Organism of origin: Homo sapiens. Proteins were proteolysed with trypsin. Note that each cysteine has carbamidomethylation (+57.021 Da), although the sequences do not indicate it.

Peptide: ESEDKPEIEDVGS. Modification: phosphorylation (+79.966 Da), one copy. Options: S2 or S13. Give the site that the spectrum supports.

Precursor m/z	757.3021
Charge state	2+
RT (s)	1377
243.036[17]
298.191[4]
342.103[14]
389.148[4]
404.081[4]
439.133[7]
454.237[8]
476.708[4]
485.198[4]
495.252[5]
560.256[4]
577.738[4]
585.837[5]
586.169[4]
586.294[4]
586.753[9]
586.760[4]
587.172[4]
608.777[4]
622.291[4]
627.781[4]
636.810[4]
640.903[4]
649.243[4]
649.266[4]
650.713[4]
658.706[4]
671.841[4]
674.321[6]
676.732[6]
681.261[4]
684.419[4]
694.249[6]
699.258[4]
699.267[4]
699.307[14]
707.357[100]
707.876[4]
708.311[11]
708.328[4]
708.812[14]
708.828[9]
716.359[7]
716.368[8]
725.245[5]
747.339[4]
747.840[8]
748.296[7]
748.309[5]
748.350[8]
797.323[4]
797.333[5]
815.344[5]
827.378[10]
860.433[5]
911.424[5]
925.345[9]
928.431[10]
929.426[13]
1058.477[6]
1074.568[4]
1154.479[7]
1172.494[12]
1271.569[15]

The location is S13: ESEDKPEIEDVGS(+79.97). y2+ at 243.036, y3+ at 342.103 and b11+ at 1271.569 can be explained by S13 but not by S2.

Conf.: 0.99
Fragment assignments: 243.04 [y2+], 342.10 [y3+], 577.74 [b10-H2O++], 586.17 [y5+], 586.75 [b10++], 627.78 [b11-NH3++], 649.27 [y11++], 681.26 [y6-H2O+], 699.26 [y6+], 708.31 [prec-H3PO4++], 708.81 [prec-H3PO4++ isotope], 748.30 [prec-H2O++], 797.33 [b7-H2O+], 815.34 [b7+], 827.38 [y8-H3PO4+], 925.35 [y8+], 928.43 [b8+], 1154.48 [b10-H2O+], 1172.49 [b10+], 1271.57 [b11+]